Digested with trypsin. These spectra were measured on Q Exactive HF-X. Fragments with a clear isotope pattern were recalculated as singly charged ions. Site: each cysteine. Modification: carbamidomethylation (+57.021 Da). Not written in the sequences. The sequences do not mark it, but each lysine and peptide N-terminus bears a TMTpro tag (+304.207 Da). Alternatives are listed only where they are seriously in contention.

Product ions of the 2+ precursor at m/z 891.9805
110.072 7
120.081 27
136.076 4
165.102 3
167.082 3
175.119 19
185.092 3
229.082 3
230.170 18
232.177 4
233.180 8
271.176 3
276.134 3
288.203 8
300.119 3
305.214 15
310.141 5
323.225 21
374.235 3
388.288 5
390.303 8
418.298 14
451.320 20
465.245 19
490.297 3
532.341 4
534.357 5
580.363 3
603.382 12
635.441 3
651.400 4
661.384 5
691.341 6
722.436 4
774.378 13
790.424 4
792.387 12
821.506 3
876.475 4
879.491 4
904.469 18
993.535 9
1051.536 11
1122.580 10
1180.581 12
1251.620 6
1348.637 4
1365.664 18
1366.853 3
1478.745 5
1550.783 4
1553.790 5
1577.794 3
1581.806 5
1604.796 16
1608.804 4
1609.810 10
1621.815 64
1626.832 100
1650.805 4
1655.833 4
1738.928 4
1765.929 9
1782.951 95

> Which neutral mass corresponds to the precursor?
Computed: 1781.946 Da. Method: (m/z − 1.00728) × 2.

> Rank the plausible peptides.
LNEENFEITTLR, 0.99

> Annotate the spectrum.
175.119 [y1] | 288.203 [y2] | 490.297 [y4] | 603.382 [y5] | 879.491 [y7] | 993.535 [y8] | 1122.580 [y9] | 1251.620 [y10] | 1365.664 [y11] | 418.298 [b1] | 532.341 [b2] | 661.384 [b3] | 790.424 [b4] | 904.469 [b5] | 1051.536 [b6] | 1180.581 [b7] | 271.176 [y2-NH3] | 1348.637 [y11-NH3] | 1478.745 [b10-NH3] | 390.303 [a1] | 876.475 [a5] | 1782.951 [prec] | 120.081 [F immonium] | 305.214 [whole tag]

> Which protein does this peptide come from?
CCA tRNA nucleotidyltransferase 1, mitochondrial isoform X1 (TRNT1, A0A9F2WGM0), residues 167 to 178.